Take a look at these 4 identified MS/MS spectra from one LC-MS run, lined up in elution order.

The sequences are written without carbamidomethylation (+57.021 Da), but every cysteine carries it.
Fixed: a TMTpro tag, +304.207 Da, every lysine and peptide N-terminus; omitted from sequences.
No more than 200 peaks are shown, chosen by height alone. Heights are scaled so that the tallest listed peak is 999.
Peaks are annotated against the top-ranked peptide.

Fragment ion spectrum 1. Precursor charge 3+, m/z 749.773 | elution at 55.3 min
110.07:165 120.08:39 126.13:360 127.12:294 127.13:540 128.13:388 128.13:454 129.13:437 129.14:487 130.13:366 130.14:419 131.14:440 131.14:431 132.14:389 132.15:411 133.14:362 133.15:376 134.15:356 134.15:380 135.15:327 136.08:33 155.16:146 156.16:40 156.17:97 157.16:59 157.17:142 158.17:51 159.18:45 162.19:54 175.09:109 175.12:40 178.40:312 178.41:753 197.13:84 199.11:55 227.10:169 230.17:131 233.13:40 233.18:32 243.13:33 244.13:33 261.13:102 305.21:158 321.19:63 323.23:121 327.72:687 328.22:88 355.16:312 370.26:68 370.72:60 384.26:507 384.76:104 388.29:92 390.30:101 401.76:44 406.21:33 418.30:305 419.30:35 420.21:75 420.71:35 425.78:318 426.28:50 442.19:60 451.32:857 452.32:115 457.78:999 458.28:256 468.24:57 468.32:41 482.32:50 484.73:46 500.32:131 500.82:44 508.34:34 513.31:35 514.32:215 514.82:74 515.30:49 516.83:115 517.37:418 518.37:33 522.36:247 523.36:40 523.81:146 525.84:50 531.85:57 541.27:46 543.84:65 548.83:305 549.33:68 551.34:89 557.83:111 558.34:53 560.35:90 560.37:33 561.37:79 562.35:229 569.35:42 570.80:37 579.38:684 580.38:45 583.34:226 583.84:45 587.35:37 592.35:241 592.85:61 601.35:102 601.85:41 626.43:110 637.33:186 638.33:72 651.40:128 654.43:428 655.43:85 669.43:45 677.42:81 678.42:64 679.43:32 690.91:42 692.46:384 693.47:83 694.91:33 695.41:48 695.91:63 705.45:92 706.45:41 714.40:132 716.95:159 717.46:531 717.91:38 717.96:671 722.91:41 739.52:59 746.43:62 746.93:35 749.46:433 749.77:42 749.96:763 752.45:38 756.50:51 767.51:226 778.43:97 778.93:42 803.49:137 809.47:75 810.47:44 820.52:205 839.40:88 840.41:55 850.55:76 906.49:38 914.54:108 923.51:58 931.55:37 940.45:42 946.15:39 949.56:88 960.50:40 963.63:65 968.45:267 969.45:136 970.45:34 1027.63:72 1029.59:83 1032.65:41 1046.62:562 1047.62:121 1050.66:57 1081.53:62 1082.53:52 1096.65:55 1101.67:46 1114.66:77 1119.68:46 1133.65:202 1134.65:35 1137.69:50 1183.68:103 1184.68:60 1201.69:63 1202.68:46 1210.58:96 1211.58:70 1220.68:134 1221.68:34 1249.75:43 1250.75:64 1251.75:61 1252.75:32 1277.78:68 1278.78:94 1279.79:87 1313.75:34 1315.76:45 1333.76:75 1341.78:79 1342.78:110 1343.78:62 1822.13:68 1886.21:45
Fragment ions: 451.32 -> y1+ +K; 579.38 -> y2+ +Q; 692.46 -> y3+ +I; 820.52 -> y4+ +Q; 949.56 -> y5+ +E; 1046.62 -> y6+ +P; 523.81 -> y6++; 1133.65 -> y7+ +S; 1220.68 -> y8+ +S; 1333.76 -> y9+ +L; 418.30 -> b1+ +I; 517.37 -> b2+ +V; 654.43 -> b3+ +H; 327.72 -> b3++; 767.51 -> b4+ +L; 384.26 -> b4++; 914.54 -> b5+ +M(+15.99); 457.78 -> b5++; 1027.63 -> b6+ +L; 514.32 -> b6++; 1114.66 -> b7+ +S; 557.83 -> b7++; 1201.69 -> b8+ +S; 601.35 -> b8++; 714.40 -> b10++ +PE; 778.43 -> b11++ +Q; 561.37 -> y2-H2O+; 562.35 -> y2-NH3+; 803.49 -> y4-NH3+; 931.55 -> y5-H2O+; 1029.59 -> y6-NH3+; 515.30 -> y6-NH3++; 1315.76 -> y9-H2O+; 850.55 -> b5-CH4SO+; 963.63 -> b6-CH4SO+; 1050.66 -> b7-CH4SO+; 1096.65 -> b7-H2O+; 548.83 -> b7-H2O++; 1137.69 -> b8-CH4SO+; 1183.68 -> b8-H2O+; 592.35 -> b8-H2O++; 390.30 -> a1+; 626.43 -> a3+; 739.52 -> a4+; 749.77 -> prec+++; 199.11 -> int. PE-CO; 227.10 -> int. PE; 233.13 -> int. LM(+15.99)-CO; 261.13 -> int. LM(+15.99); 355.16 -> int. PEQ; 442.19 -> int. SPEQ; 468.24 -> int. PEQI; 110.07 -> Imm-H; 305.21 -> tag ion; 126.13 -> reporter ion; 127.12 -> reporter ion; 127.13 -> reporter ion; 128.13 -> reporter ion; 128.13 -> reporter ion; 129.13 -> reporter ion; 129.14 -> reporter ion; 130.13 -> reporter ion; 130.14 -> reporter ion; 131.14 -> reporter ion; 131.14 -> reporter ion; 132.14 -> reporter ion; 132.15 -> reporter ion; 133.14 -> reporter ion; 133.15 -> reporter ion; 134.15 -> reporter ion; 134.15 -> reporter ion; 135.15 -> reporter ion; 328.22 -> b3++ iso1; 384.76 -> b4++ iso1; 419.30 -> b1+ iso1; 452.32 -> y1+ iso1; 458.28 -> b5++ iso1; 514.82 -> b6++ iso1; 518.37 -> b2+ iso1; 549.33 -> b7-H2O++ iso1; 558.34 -> b7++ iso1; 580.38 -> y2+ iso1; 592.85 -> b8-H2O++ iso1; 601.85 -> b8++ iso1; 655.43 -> b3+ iso1; 693.47 -> y3+ iso1; 778.93 -> b11++ iso1; 1047.62 -> y6+ iso1; 1134.65 -> y7+ iso1; 1184.68 -> b8-H2O+ iso1; 1221.68 -> y8+ iso1
Sequences that fit: {"IVHLM(+15.99)LSSPEQIQK": "secure"}
Share of listed intensity explained: 65%
From protein: Exportin-2 (CSE1L, P55060)
Organism: Homo sapiens
Peptide ends: one end was not made by the enzyme

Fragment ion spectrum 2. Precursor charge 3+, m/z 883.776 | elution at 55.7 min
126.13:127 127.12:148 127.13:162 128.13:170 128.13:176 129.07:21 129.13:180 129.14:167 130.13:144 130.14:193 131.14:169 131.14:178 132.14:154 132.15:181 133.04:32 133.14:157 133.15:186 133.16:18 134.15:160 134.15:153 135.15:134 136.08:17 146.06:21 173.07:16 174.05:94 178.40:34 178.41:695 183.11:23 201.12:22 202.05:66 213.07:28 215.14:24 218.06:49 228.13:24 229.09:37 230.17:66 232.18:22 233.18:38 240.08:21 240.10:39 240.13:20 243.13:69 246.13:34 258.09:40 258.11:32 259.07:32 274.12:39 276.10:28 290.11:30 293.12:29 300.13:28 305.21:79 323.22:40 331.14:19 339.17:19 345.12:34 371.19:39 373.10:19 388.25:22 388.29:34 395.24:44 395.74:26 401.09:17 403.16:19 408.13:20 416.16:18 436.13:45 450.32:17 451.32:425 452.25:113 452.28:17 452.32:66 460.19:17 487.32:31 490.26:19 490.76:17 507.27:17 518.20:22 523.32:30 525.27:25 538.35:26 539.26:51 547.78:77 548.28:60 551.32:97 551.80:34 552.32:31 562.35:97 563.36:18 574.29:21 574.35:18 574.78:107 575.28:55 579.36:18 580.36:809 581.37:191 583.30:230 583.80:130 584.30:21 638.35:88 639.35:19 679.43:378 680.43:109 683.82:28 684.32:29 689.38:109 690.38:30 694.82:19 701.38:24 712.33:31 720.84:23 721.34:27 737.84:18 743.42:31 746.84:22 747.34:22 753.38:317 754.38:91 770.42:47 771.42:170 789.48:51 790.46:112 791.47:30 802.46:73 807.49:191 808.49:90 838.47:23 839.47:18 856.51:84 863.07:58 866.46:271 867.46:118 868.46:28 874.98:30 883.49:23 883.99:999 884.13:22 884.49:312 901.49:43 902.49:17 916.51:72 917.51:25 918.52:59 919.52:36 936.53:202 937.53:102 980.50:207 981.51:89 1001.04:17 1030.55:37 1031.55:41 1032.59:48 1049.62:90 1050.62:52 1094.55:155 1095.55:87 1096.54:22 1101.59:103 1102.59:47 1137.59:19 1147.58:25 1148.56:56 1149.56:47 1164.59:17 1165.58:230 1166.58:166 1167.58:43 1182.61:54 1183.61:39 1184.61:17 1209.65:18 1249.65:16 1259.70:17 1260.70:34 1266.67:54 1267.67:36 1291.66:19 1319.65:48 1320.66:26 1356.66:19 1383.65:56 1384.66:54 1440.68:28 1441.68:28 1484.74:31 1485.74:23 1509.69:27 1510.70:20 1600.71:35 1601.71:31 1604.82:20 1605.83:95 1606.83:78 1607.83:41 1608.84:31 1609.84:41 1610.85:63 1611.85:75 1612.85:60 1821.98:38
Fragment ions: 451.32 -> y1+ +K; 580.36 -> y2+ +E; 679.43 -> y3+ +V; 807.49 -> y4+ +Q; 936.53 -> y5+ +E; 1049.62 -> y6+ +L; 1209.65 -> y7+ +C; 1266.67 -> y8+ +G; 1484.74 -> y9+ +W(+31.99); 452.25 -> b1+ +M(+15.99); 551.32 -> b2+ +V; 638.35 -> b3+ +S; 753.38 -> b4+ +D; 866.46 -> b5+ +I; 980.50 -> b6+ +N; 1094.55 -> b7+ +N; 1165.58 -> b8+ +A; 1383.65 -> b9+ +W(+31.99); 1440.68 -> b10+ +G; 1600.71 -> b11+ +C; 562.35 -> y2-H2O+; 789.48 -> y4-H2O+; 790.46 -> y4-NH3+; 395.24 -> y4-H2O++; 918.52 -> y5-H2O+; 1032.59 -> y6-NH3+; 1249.65 -> y8-NH3+; 487.32 -> b2-CH4SO+; 574.35 -> b3-CH4SO+; 689.38 -> b4-CH4SO+; 802.46 -> b5-CH4SO+; 916.51 -> b6-CH4SO+; 1030.55 -> b7-CH4SO+; 1101.59 -> b8-CH4SO+; 1147.58 -> b8-H2O+; 1148.56 -> b8-NH3+; 1319.65 -> b9-CH4SO+; 523.32 -> a2+; 838.47 -> a5+; 1137.59 -> a8+; 215.14 -> int. LE-CO; 218.06 -> int. GC; 228.13 -> int. IN; 229.09 -> int. NN; 240.10 -> int. EQ-H2O; 243.13 -> int. LE; 246.13 -> int. CL-CO; 258.11 -> int. EQ; 274.12 -> int. CL; 276.10 -> int. W(+31.99)G; 290.11 -> int. AW(+31.99); 300.13 -> int. NNA; 331.14 -> int. GCL; 371.19 -> int. LEQ; 403.16 -> int. CLE; 436.13 -> int. W(+31.99)GC; 460.19 -> int. GCLE; 518.20 -> int. NNAW(+31.99); 133.04 -> Imm-C(cam); 305.21 -> tag ion; 126.13 -> reporter ion; 127.12 -> reporter ion; 127.13 -> reporter ion; 128.13 -> reporter ion; 128.13 -> reporter ion; 129.13 -> reporter ion; 129.14 -> reporter ion; 130.13 -> reporter ion; 130.14 -> reporter ion; 131.14 -> reporter ion; 131.14 -> reporter ion; 132.14 -> reporter ion; 132.15 -> reporter ion; 133.14 -> reporter ion; 133.15 -> reporter ion; 133.16 -> reporter ion; 134.15 -> reporter ion; 134.15 -> reporter ion; 135.15 -> reporter ion; 395.74 -> y4-H2O++ iso1; 452.32 -> y1+ iso1; 552.32 -> b2+ iso1; 563.36 -> y2-H2O+ iso1; 581.37 -> y2+ iso1; 639.35 -> b3+ iso1; 680.43 -> y3+ iso1; 690.38 -> b4-CH4SO+ iso1; 754.38 -> b4+ iso1; 791.47 -> y4-NH3+ iso1; 808.49 -> y4+ iso1; 839.47 -> a5+ iso1; 867.46 -> b5+ iso1; 868.46 -> b5+ iso2; 917.51 -> b6-CH4SO+ iso1; 919.52 -> y5-H2O+ iso1; 937.53 -> y5+ iso1; 981.51 -> b6+ iso1; 1031.55 -> b7-CH4SO+ iso1; 1050.62 -> y6+ iso1; 1095.55 -> b7+ iso1; 1096.54 -> b7+ iso2; 1102.59 -> b8-CH4SO+ iso1; 1149.56 -> b8-NH3+ iso1; 1166.58 -> b8+ iso1; 1167.58 -> b8+ iso2; 1267.67 -> y8+ iso1; 1320.66 -> b9-CH4SO+ iso1; 1384.66 -> b9+ iso1; 1441.68 -> b10+ iso1; 1485.74 -> y9+ iso1; 1601.71 -> b11+ iso1
Sequences that fit: {"M(+15.99)VSDINNAW(+31.99)GCLEQVEK": "probable"}
Share of listed intensity explained: 66%
From protein: Alpha-actinin-1 (ACTN1, P12814)
Organism: Homo sapiens

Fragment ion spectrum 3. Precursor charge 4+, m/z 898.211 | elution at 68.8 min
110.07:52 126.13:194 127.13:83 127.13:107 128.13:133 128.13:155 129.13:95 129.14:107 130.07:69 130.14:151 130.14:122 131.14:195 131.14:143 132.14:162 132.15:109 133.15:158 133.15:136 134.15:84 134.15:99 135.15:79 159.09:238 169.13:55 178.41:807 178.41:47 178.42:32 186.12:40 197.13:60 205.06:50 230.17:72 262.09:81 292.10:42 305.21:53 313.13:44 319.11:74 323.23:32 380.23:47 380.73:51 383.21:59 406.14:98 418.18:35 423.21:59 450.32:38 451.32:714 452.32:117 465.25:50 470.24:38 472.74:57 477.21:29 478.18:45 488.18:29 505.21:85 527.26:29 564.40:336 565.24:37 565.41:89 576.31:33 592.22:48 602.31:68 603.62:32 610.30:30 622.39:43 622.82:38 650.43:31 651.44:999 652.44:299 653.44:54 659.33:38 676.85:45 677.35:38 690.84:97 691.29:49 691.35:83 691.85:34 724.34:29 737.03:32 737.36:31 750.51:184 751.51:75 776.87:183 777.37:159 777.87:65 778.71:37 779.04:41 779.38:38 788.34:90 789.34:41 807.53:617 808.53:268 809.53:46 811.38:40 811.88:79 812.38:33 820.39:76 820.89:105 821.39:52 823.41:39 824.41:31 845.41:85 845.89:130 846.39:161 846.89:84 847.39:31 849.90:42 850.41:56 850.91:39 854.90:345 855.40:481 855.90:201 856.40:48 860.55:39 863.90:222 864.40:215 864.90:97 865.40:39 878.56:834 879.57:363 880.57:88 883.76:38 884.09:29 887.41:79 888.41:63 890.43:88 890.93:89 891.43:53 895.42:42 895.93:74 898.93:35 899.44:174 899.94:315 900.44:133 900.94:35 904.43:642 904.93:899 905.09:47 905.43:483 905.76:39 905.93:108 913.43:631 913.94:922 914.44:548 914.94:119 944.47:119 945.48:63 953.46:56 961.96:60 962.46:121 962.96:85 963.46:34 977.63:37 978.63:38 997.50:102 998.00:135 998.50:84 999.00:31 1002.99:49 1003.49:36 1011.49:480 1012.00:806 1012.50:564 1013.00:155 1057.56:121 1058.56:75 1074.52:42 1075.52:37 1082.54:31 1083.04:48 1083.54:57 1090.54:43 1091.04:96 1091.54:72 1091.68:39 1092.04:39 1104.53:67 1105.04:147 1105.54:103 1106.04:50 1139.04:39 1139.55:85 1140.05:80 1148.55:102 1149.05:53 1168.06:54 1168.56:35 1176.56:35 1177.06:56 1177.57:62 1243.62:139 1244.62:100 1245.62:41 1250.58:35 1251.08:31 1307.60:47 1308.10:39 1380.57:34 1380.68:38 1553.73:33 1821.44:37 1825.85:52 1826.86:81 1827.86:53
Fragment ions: 451.32 -> y1+ +K; 564.40 -> y2+ +L; 651.44 -> y3+ +S; 750.51 -> y4+ +V; 807.53 -> y5+ +G; 878.56 -> y6+ +A; 977.63 -> y7+ +V; 1091.68 -> y8+ +N; 465.25 -> b1+ +C; 602.31 -> b2+ +H; 659.33 -> b3+ +G; 845.41 -> b4+ +W; 423.21 -> b4++; 944.47 -> b5+ +V; 472.74 -> b5++; 1057.56 -> b6+ +L; 1243.62 -> b8+ +GE; 1380.68 -> b9+ +H; 690.84 -> b9++; 776.87 -> b11++ +GD; 820.39 -> b12++ +S; 863.90 -> b13++ +S; 1825.85 -> b14+ +V; 913.43 -> b14++; 961.96 -> b15++ +P; 1011.49 -> b16++ +V; 1104.53 -> b17++ +W; 1176.56 -> b19++ +SG; 860.55 -> y6-H2O+; 811.38 -> b12-H2O++; 854.90 -> b13-H2O++; 904.43 -> b14-H2O++; 1139.04 -> b18-H2O++; 169.13 -> int. VP-CO; 197.13 -> int. VP; 205.06 -> int. GM(+15.99); 262.09 -> int. M(+15.99)N; 292.10 -> int. SGM(+15.99); 319.11 -> int. GM(+15.99)N; 383.21 -> int. PVW; 406.14 -> int. SGM(+15.99)N; 418.18 -> int. GM(+15.99)NV; 470.24 -> int. PVWS; 478.18 -> int. WSGM(+15.99); 527.26 -> int. PVWSG; 110.07 -> Imm-H; 159.09 -> Imm-W; 305.21 -> tag ion; 126.13 -> reporter ion; 127.13 -> reporter ion; 127.13 -> reporter ion; 128.13 -> reporter ion; 128.13 -> reporter ion; 129.13 -> reporter ion; 129.14 -> reporter ion; 130.14 -> reporter ion; 130.14 -> reporter ion; 131.14 -> reporter ion; 131.14 -> reporter ion; 132.14 -> reporter ion; 132.15 -> reporter ion; 133.15 -> reporter ion; 133.15 -> reporter ion; 134.15 -> reporter ion; 134.15 -> reporter ion; 135.15 -> reporter ion; 452.32 -> y1+ iso1; 565.41 -> y2+ iso1; 652.44 -> y3+ iso1; 653.44 -> y3+ iso2; 691.35 -> b9++ iso1; 691.85 -> b9++ iso2; 751.51 -> y4+ iso1; 777.37 -> b11++ iso1; 777.87 -> b11++ iso2; 808.53 -> y5+ iso1; 809.53 -> y5+ iso2; 820.89 -> b12++ iso1; 821.39 -> b12++ iso2; 855.40 -> b13-H2O++ iso1; 855.90 -> b13-H2O++ iso2; 856.40 -> b13-H2O++ iso3; 864.40 -> b13++ iso1; 864.90 -> b13++ iso2; 865.40 -> b13++ iso3; 879.57 -> y6+ iso1; 880.57 -> y6+ iso2; 904.93 -> b14-H2O++ iso1; 905.43 -> b14-H2O++ iso2; 905.93 -> b14-H2O++ iso3; 913.94 -> b14++ iso1; 914.44 -> b14++ iso2; 914.94 -> b14++ iso3; 945.48 -> b5+ iso1; 962.46 -> b15++ iso1; 962.96 -> b15++ iso2; 963.46 -> b15++ iso3; 978.63 -> y7+ iso1; 1012.00 -> b16++ iso1; 1012.50 -> b16++ iso2; 1013.00 -> b16++ iso3; 1058.56 -> b6+ iso1; 1105.04 -> b17++ iso1; 1105.54 -> b17++ iso2; 1106.04 -> b17++ iso3; 1139.55 -> b18-H2O++ iso1; 1140.05 -> b18-H2O++ iso2; 1177.06 -> b19++ iso1; 1177.57 -> b19++ iso2; 1244.62 -> b8+ iso1; 1245.62 -> b8+ iso2; 1826.86 -> b14+ iso1; 1827.86 -> b14+ iso2
Sequences that fit: {"CHGWVLGEHGDSSVPVWSGM(+15.99)NVAGVSLK": "secure"}
Share of listed intensity explained: 78%
From protein: L-lactate dehydrogenase A chain (LDHA, P00338)
Organism: Homo sapiens
Peptide ends: one end was not made by the enzyme

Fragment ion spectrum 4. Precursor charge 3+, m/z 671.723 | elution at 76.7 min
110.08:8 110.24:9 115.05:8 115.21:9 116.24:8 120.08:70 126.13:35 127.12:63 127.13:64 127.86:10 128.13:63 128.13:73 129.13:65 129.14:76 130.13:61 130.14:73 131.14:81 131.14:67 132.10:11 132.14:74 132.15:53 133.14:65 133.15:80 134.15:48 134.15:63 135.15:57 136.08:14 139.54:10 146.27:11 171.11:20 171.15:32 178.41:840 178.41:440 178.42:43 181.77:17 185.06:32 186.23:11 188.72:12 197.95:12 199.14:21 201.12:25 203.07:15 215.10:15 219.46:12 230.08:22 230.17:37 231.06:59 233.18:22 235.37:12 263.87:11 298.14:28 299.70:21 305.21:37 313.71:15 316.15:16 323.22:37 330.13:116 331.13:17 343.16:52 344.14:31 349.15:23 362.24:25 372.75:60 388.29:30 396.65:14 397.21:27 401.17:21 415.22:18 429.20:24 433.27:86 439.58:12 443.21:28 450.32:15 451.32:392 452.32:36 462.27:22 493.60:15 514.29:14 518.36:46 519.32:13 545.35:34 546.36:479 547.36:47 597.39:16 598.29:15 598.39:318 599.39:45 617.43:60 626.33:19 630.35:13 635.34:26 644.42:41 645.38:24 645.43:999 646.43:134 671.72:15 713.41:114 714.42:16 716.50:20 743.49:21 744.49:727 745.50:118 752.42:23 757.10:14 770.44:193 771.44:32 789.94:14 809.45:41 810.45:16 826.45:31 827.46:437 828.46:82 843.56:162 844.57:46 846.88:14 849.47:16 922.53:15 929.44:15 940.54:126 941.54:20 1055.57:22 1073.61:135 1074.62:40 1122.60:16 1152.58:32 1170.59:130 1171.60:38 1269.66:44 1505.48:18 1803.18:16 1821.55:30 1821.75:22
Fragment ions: 451.32 -> y1+ +K; 598.39 -> y2+ +F; 299.70 -> y2++; 713.41 -> y3+ +D; 770.44 -> y4+ +G; 827.46 -> y5+ +G; 940.54 -> y6+ +L; 1055.57 -> y7+ +D; 1170.59 -> y8+ +N(+0.98); 1269.66 -> y9+ +V; 635.34 -> y9++; 362.24 -> b1+ +G; 433.27 -> b2+ +A; 546.36 -> b3+ +L; 645.43 -> b4+ +V; 744.49 -> b5+ +V; 843.56 -> b6+ +V; 1073.61 -> b8+ +N(+0.98)D; 752.42 -> y4-H2O+; 809.45 -> y5-H2O+; 922.53 -> y6-H2O+; 1152.58 -> y8-H2O+; 626.33 -> y9-H2O++; 518.36 -> a3+; 617.43 -> a4+; 716.50 -> a5+; 671.72 -> prec+++; 115.05 -> int. GG; 171.11 -> int. LG; 171.15 -> int. VV-CO; 199.14 -> int. VV; 203.07 -> int. N(+0.98)D-CO; 215.10 -> int. VN(+0.98); 230.08 -> int. GGD; 231.06 -> int. N(+0.98)D; 330.13 -> int. VN(+0.98)D; 343.16 -> int. DLGG; 344.14 -> int. N(+0.98)DL; 401.17 -> int. N(+0.98)DLG; 429.20 -> int. VVN(+0.98)D; 443.21 -> int. VN(+0.98)DL; 120.08 -> Imm-F; 305.21 -> tag ion; 126.13 -> reporter ion; 127.12 -> reporter ion; 127.13 -> reporter ion; 128.13 -> reporter ion; 128.13 -> reporter ion; 129.13 -> reporter ion; 129.14 -> reporter ion; 130.13 -> reporter ion; 130.14 -> reporter ion; 131.14 -> reporter ion; 131.14 -> reporter ion; 132.14 -> reporter ion; 132.15 -> reporter ion; 133.14 -> reporter ion; 133.15 -> reporter ion; 134.15 -> reporter ion; 134.15 -> reporter ion; 135.15 -> reporter ion; 331.13 -> int. VN(+0.98)D iso1; 452.32 -> y1+ iso1; 547.36 -> b3+ iso1; 599.39 -> y2+ iso1; 646.43 -> b4+ iso1; 714.42 -> y3+ iso1; 745.50 -> b5+ iso1; 771.44 -> y4+ iso1; 810.45 -> y5-H2O+ iso1; 828.46 -> y5+ iso1; 844.57 -> b6+ iso1; 941.54 -> y6+ iso1; 1074.62 -> b8+ iso1; 1171.60 -> y8+ iso1
Sequences that fit: {"GALVVVN(+0.98)DLGGDFK": "secure"}
Share of listed intensity explained: 75%
From protein: Peroxisomal multifunctional enzyme type 2 (HSD17B4, P51659)
Organism: Homo sapiens

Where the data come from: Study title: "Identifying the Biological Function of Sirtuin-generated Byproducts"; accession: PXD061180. The sample was obtained from Homo sapiens. Cleaved with trypsin. The peptide ions were fragmented by HCD; the mass spectrometer was Orbitrap Fusion Lumos.